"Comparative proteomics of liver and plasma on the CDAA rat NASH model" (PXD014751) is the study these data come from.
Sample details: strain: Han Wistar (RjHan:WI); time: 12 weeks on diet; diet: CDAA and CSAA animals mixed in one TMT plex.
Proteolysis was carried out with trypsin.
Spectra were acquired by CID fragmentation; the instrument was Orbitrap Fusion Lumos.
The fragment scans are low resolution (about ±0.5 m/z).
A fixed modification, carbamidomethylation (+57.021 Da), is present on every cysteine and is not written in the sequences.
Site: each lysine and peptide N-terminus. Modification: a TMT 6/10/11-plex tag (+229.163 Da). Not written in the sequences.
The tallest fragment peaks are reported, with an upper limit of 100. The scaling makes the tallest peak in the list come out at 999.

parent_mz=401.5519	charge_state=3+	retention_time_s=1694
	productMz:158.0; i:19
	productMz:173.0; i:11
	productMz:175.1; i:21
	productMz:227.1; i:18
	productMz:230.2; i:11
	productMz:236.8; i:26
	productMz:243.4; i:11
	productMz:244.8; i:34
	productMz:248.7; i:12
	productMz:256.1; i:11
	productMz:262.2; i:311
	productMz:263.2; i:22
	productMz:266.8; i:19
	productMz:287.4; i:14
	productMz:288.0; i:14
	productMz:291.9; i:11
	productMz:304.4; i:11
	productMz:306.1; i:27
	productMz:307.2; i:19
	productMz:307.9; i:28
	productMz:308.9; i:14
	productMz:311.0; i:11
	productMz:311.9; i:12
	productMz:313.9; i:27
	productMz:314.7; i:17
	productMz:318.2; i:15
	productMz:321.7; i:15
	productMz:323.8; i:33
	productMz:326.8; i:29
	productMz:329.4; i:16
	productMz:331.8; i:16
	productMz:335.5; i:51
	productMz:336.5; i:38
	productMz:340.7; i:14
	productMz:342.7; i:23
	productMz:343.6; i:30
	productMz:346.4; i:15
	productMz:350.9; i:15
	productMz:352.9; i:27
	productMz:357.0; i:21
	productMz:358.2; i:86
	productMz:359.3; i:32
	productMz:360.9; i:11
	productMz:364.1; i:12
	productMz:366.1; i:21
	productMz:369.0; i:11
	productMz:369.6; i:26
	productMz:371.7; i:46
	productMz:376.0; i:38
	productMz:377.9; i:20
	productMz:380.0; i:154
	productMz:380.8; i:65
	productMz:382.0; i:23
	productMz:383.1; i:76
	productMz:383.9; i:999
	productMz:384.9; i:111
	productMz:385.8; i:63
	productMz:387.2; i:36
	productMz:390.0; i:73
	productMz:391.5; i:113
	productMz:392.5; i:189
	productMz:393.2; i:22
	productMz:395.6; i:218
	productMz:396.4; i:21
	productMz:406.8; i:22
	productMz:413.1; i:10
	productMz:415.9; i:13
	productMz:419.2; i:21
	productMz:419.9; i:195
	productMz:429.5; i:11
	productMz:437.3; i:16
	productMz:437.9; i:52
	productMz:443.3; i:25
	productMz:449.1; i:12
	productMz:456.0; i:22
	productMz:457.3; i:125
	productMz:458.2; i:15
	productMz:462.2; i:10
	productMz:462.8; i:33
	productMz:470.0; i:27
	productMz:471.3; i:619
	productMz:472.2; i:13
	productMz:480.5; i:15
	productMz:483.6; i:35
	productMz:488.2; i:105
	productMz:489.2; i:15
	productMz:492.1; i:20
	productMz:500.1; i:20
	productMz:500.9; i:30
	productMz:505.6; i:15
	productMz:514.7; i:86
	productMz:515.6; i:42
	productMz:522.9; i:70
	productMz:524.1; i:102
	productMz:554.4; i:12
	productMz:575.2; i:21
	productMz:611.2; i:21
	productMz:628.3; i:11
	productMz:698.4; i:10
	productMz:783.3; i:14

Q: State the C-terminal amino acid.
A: Arginine [R].

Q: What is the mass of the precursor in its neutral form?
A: Result 1201.634 Da; calc: (m/z − 1.00728) × 3.

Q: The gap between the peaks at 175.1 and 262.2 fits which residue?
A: The peaks are 87.1 apart, matching serine (S) with residue mass 87.0.

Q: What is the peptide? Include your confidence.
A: RNQSPESR, 99%

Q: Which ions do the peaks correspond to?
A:
* 175.1 = y1
* 244.8 = y4²⁺
* 262.2 = y2
* 358.2 = b4²⁺ or a1
* 395.6 = p-H2O³⁺
* 471.3 = b6²⁺
* 488.2 = y4
* 489.2 = y4 M+1
* 514.7 = b7²⁺
* 575.2 = y5

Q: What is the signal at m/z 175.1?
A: m/z 175.1 is identified as y1, representing the last residue (R), charge 1+.

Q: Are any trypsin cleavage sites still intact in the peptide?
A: The sequence shows 1: after R1.

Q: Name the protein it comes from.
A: Starch-binding domain-containing protein 1 (Stbd1, Q5FVN1), residues 129 to 136.

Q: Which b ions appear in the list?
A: b6 and b7.